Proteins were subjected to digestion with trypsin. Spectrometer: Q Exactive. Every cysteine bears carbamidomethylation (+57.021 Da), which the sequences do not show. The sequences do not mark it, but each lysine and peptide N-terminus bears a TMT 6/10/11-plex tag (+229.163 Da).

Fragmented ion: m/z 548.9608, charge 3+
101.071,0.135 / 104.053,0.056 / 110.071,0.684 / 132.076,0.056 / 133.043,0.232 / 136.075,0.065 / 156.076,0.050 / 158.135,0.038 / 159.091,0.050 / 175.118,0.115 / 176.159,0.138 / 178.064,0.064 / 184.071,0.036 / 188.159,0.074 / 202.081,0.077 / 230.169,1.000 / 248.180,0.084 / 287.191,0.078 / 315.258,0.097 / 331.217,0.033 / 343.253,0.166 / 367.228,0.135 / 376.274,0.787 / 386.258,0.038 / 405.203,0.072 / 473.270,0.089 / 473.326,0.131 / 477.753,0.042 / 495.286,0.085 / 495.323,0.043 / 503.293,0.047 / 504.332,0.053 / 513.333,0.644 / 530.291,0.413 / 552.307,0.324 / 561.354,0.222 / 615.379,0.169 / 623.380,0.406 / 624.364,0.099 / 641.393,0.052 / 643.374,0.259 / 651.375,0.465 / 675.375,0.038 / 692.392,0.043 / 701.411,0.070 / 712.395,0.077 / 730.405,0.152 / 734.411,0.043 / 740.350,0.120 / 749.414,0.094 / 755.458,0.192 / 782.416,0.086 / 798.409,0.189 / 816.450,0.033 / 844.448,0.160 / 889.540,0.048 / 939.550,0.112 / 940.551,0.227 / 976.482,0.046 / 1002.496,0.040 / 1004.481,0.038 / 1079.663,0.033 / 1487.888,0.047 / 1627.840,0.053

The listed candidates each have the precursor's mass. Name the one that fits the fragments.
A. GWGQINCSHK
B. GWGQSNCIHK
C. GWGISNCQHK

C, namely GWGISNCQHK.

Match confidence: high
Ion assignments: {"imm(Q)": 101.071, "imm(H)": 110.071, "imm(C(cam))": 133.043, "imm(W)": 159.091, "whole tag": 230.169, "b1": 287.191, "y1": 376.274, "b2": 473.270, "y2-18": 495.323, "y2": 513.333, "b3": 530.291, "a4": 615.379, "y3-18": 623.380, "y3-17": 624.364, "y3": 641.393, "b4": 643.374, "b5-18": 712.395, "b5": 730.405, "a6": 816.450, "b6": 844.448, "a7": 976.482, "y6": 1002.496, "b7": 1004.481}